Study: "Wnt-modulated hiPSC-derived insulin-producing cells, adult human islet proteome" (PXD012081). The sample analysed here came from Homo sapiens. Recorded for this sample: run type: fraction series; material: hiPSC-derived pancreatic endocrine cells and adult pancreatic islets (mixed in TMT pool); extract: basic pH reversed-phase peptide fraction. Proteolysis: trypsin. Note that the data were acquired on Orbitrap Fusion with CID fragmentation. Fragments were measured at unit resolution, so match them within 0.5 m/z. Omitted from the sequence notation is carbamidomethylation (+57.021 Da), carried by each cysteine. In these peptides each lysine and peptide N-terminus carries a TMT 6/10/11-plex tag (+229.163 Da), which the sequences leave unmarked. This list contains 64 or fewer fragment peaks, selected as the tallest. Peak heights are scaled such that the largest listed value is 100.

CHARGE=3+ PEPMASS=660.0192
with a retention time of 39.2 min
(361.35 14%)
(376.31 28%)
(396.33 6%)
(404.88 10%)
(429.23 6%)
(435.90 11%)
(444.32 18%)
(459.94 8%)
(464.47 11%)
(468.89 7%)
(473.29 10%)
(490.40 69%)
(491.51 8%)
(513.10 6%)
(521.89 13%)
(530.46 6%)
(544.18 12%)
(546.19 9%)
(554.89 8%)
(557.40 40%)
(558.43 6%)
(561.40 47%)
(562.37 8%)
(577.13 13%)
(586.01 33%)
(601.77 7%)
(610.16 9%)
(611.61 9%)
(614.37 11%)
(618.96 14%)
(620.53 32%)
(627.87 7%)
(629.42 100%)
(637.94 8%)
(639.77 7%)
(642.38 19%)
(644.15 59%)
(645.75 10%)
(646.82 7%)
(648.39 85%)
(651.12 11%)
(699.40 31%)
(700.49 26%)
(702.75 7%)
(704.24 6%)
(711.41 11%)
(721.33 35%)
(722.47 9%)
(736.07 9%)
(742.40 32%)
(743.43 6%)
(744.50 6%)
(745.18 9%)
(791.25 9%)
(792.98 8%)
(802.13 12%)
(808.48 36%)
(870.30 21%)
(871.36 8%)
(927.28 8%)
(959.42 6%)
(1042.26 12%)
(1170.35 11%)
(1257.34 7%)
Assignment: TIIGQQGDQSCANK
How sure: 0.99
Chemical formula: C76[13C]8H142N22[15N]2O28S
Error: +0.1 ppm
Explained intensity: 58%
Cleavages seen: 12 of 13
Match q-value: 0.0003
From protein: Replication factor C subunit 1 (RFC1, P35251)
Protein positions: 597-610
Species: Homo sapiens
Neutral mass: 1977.036 Da
Peak labels: 376.31 -> y1; 490.40 -> y2; 561.40 -> y3; 721.33 -> y4; 361.35 -> y4^2; 808.48 -> y5; 404.88 -> y5^2; 468.89 -> y6^2; 554.89 -> y8^2; 618.96 -> y9^2; 711.41 -> y11^2; 444.32 -> b2; 557.40 -> b3; 614.37 -> b4; 742.40 -> b5; 464.47 -> b7^2; 521.89 -> b8^2; 586.01 -> b9^2; 629.42 -> b10^2; 745.18 -> b12^2; 802.13 -> b13^2; 473.29 -> y2-NH3; 620.53 -> b10-H2O^2; 736.07 -> b12-H2O^2; 792.98 -> b13-H2O^2; 491.51 -> y2 13C; 558.43 -> b3 13C; 562.37 -> y3 13C; 722.47 -> y4 13C; 743.43 -> b5 13C